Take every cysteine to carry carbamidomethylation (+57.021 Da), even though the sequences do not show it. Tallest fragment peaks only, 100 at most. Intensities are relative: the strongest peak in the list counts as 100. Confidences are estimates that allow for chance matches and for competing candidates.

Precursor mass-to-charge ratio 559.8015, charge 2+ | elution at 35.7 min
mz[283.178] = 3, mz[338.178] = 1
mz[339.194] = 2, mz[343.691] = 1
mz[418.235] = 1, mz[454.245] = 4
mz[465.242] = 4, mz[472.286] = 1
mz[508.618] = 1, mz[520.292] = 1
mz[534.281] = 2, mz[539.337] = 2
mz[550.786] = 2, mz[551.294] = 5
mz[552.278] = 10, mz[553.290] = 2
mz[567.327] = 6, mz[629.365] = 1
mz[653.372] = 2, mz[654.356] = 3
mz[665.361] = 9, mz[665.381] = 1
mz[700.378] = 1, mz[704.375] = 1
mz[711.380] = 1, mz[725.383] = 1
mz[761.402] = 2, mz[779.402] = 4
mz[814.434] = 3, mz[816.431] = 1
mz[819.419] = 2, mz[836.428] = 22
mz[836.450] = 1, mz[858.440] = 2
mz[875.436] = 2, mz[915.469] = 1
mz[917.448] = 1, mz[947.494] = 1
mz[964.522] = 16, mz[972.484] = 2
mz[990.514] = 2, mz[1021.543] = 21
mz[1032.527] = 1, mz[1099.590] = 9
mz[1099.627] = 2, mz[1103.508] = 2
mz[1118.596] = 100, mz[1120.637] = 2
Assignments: 283.178 is b3, 454.245 is b5, 465.242 is y5, 551.294 is p-17^2+, 552.278 is y6, 567.327 is b6, 654.356 is b7, 665.361 is y7, 711.380 is b8, 761.402 is y8-18, 779.402 is y8, 836.428 is y9, 858.440 is b9, 915.469 is b10, 947.494 is y10-17, 964.522 is y10, 972.484 is b11, 1021.543 is y11, 1118.596 is p
Putative peptide: PGKGNISGFGGK
Conf.: 0.99
PTMs: none
Formula: C49H79N15O15
Calculated mass: 1117.5880 Da
Error: +0.4 ppm
Intensity explained: 80%
Cleavages seen: 11 of 11
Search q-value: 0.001
Neutral mass: 1117.588 Da
Specificity: one end was not made by the enzyme

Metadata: In terms of species, the sample is from Chryseobacterium nematophagum. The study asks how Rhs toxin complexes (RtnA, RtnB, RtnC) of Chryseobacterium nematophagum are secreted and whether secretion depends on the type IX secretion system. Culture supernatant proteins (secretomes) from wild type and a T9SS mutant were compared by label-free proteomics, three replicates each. Peptides were generated by digestion with trypsin. The measurements were made on timsTOF HT.